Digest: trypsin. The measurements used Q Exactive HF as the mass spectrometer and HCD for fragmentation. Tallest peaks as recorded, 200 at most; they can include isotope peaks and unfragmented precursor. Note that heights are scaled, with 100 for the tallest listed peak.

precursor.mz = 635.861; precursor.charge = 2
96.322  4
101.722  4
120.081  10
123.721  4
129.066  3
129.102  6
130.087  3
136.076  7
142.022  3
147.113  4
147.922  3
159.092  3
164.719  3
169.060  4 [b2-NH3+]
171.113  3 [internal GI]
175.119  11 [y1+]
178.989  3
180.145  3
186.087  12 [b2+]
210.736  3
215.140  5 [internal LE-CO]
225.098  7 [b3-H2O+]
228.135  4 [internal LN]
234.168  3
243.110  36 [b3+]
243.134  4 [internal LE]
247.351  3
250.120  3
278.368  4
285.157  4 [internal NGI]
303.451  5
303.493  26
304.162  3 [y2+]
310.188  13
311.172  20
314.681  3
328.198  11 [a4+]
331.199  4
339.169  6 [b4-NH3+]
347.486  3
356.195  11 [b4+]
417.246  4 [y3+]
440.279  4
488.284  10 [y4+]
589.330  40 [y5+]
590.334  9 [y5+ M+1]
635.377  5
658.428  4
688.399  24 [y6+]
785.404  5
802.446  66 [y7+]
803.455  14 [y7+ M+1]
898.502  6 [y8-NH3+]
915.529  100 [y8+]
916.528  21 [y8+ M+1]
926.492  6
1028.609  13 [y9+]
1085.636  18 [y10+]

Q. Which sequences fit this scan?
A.
  ANGILNVTALER | 0.99

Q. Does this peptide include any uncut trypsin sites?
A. Zero.

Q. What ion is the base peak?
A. m/z 915.529 represents y8+, namely the last 8 residues (LNVTALER), charge 1+.

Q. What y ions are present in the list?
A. y1, y2, y3, y4, y5, y6, y7, y8, y9 and y10.